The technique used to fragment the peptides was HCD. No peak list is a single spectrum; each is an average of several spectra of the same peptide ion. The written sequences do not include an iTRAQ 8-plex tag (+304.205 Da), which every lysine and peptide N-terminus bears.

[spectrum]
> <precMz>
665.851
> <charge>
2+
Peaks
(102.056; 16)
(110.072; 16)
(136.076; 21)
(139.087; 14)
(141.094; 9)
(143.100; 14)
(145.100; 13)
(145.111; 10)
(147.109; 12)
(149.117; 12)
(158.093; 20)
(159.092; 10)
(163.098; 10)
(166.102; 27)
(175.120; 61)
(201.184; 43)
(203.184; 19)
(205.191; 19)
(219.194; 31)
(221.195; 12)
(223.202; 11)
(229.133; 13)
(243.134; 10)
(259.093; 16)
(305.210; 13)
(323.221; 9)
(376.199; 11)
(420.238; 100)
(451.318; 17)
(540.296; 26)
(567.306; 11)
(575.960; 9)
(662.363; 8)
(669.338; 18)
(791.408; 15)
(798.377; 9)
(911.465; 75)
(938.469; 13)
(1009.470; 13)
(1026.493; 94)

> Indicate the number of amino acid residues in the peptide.
The peptide has 8 residues.

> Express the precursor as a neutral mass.
The expression (m/z − 1.00728) × 2 evaluates to 1329.687 Da.

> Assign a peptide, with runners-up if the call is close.
1. N[Deamidated]LEEFFAR - 99%

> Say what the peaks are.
{"420.24": "b1", "911.47": "y7", "175.12": "y1", "540.30": "y4", "158.09": "y1-17", "669.34": "y5", "259.09": "EE internal", "102.06": "immonium E", "791.41": "b4", "305.21": "cleaved tag", "229.13": "y2-17", "938.47": "b5", "376.20": "y3-17", "243.13": "LE internal", "798.38": "y6", "662.36": "b3"}

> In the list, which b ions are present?
b1, b3, b4 and b5.